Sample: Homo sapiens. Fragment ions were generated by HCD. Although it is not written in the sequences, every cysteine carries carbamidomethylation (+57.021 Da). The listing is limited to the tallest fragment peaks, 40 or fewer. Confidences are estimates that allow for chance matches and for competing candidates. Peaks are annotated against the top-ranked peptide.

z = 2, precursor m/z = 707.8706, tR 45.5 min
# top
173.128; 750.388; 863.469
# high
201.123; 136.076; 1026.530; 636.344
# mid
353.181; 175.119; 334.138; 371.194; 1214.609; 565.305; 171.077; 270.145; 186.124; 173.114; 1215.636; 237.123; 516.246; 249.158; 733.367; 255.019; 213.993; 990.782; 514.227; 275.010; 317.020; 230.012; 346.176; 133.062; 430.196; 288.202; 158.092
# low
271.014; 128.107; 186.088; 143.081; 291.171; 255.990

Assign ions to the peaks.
{"173.128": "a2", "750.388": "y6", "863.469": "y7", "201.123": "b2", "136.076": "imm Y", "1026.530": "y8", "636.344": "y5", "175.119": "y1", "371.194": "b4-H2O", "1214.609": "y10", "565.305": "y4", "270.145": "b3-H2O", "733.367": "y6-NH3", "288.202": "y2", "158.092": "y1-NH3", "186.088": "int NA"}

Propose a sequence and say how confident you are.
SLSTYINANYIR [very strong]